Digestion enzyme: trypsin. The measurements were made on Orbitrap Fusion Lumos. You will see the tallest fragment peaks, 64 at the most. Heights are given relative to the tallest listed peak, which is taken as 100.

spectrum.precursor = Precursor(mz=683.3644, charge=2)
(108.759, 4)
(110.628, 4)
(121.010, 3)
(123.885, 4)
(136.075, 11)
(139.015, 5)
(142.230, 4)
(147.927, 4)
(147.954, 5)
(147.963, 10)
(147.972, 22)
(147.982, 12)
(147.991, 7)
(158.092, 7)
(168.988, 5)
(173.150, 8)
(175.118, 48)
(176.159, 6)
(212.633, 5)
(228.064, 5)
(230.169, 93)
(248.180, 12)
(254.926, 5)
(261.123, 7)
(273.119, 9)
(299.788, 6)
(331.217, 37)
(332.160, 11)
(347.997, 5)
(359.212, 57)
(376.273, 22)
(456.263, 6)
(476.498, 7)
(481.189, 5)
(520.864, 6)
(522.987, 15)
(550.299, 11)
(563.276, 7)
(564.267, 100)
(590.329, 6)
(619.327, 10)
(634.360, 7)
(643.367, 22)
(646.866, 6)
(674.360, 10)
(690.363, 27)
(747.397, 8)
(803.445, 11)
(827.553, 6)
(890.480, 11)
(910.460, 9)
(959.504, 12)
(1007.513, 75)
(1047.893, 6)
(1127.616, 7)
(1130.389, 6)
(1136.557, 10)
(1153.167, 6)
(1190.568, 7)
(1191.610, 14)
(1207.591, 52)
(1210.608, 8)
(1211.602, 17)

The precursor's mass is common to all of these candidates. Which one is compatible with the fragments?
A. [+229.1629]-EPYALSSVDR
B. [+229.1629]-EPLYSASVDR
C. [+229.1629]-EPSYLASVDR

Option A. The counts of b and y ions that match are 12 for A, 7 for B and 7 for C.

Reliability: near certain, 99%
Ions assigned: 136.08 = imm Y, 158.09 = y1-NH3+, 175.12 = y1+, 230.17 = intact tag, 273.12 = y2-NH3+, 331.22 = a1+, 332.16 = int. PYA, 359.21 = b1+, 456.26 = b2+, 563.28 = y5+, 619.33 = b3+, 674.36 = precursor-H2O++, 690.36 = b4+, 747.40 = y7+, 803.45 = b5+, 890.48 = b6+, 910.46 = y8+, 959.50 = b7-H2O+, 1007.51 = y9+, 1191.61 = b9+